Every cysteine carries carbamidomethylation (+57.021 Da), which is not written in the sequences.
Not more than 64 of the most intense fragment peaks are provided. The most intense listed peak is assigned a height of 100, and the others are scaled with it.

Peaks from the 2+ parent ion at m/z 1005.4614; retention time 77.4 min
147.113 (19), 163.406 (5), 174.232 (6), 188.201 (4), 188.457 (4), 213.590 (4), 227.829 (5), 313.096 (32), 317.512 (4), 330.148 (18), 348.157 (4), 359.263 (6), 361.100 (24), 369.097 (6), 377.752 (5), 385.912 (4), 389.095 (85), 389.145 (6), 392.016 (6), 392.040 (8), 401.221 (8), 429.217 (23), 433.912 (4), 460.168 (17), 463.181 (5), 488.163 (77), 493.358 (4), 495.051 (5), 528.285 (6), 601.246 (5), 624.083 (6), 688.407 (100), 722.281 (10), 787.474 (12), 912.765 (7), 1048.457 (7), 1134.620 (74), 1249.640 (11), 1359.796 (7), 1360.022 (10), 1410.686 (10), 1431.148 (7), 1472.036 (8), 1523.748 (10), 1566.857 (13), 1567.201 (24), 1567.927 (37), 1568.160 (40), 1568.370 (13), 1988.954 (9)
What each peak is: y6 (688.407) | b3 (389.095) | b4 (488.163) | y10 (1134.620) | a3 (361.100) | internal VPTM (429.217) | y1 (147.113) | internal PTM (330.148) | a4 (460.168) | y7 (787.474) | y11 (1249.640) | y3 (359.263) | internal ICD (389.145) | internal DPSY (463.181) | b5 (601.246) | internal PSY (348.157)
Assignment: CN[Ammonia-loss]MVICDPSYVPTMVIK
Confidence: 70%
Close rivals: other [30%]
Neutral mass: 2008.908 Da

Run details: The sample analysed here came from Schistosoma mansoni. Sample details: material: esophageal fragment; time: adult, 45 days after mouse infection. Peptides were generated by digestion with trypsin.